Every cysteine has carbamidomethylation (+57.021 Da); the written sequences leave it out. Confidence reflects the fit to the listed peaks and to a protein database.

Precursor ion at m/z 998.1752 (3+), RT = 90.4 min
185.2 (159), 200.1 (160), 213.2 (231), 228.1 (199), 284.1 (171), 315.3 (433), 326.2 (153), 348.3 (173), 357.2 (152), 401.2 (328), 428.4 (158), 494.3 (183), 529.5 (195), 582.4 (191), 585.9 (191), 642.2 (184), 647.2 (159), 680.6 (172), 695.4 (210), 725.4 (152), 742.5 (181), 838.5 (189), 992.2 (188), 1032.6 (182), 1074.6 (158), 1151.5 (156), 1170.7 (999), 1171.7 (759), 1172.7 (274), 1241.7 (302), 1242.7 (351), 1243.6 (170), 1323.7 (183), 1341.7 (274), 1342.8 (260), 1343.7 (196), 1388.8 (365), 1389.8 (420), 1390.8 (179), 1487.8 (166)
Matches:
- LVIANALTEDEGDYVFAPDAYN[Ammonia-loss]VTLPAK [0.35]
Peaks accounted for: 185.2 a2; 213.2 b2; 315.3 y3; 326.2 b3; 348.3 b7++; 428.4 y4; 494.3 b5-NH3; 529.5 y5; 582.4 b6; 695.4 b7 or y13++; 725.4 y7; 1074.6 y10; 1241.7 y23++; 1242.7 y12; 1243.6 y12 iso1; 1323.7 b13-H2O; 1341.7 b13; 1342.8 b13 iso1; 1389.8 y13

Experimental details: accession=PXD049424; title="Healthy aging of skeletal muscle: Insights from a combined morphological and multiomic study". Sample source (organism): Homo sapiens. Sample conditions: material: skeletal muscle biopsy; clinical group: healthy (no neuromuscular disorder); extract: whole tissue protein lysate, tryptic digest. The enzyme used for digestion was trypsin. Instrument: Orbitrap Fusion Lumos, HCD. Low-resolution MS/MS; allow 0.5 m/z on fragment masses.